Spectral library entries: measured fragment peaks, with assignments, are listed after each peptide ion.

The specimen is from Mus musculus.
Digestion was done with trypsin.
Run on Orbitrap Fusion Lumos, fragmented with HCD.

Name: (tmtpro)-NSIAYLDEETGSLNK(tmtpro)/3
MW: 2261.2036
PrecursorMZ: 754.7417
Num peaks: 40
120.081 67
136.076 409 imm Y
158.964 72
178.257 322
178.267 145
187.071 72
210.025 57
229.118 82 internal LD
230.170 107
245.077 198 internal DE
305.214 149 intact tag
310.190 69
345.709 97
374.120 72 internal DEE
388.288 127
392.181 85 internal YLD
418.298 91
427.240 67
451.320 515 y1
506.290 192 b2
548.336 88 y2-NH3
564.405 61
565.363 752 y2
591.381 64 a3
619.374 338 b3
678.446 197 y3
690.411 999 b4
707.352 54
708.356 55
765.475 131 y4
822.501 171 y5
825.475 81 a5
853.474 577 b5
893.416 65
894.422 96
923.545 83 y6
966.557 263 b6
1081.583 176 b7
1210.618 95 b8
1350.676 54
Est. probability: 0.99

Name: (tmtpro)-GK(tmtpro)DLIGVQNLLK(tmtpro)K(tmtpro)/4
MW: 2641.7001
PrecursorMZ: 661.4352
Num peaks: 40
110.072 122
120.081 98
178.263 123
230.171 440
305.215 211 intact tag
323.226 166
388.289 153
451.321 518 y1
454.786 80
455.287 465 b3^2
498.858 119 y3^2
511.830 262 b4^2
547.343 130
554.375 85
555.399 80 y4^2
568.372 255 b5^2
596.883 343 b6^2
612.422 101 y5^2
632.424 125
646.417 251 b7^2
657.179 142 precursor-NH3^4
676.453 134 y6^2
694.412 101
710.447 202 b8^2
754.503 181 y8^2
767.468 317 b9^2
805.189 154
806.420 133
823.528 141
824.009 163 b10^2
828.198 426
829.202 999
867.585 99 y10^2
883.625 175 y2
996.710 119 y3
1032.518 182
1128.718 81
1161.726 227
1163.734 133
1164.736 388
Est. probability: 0.99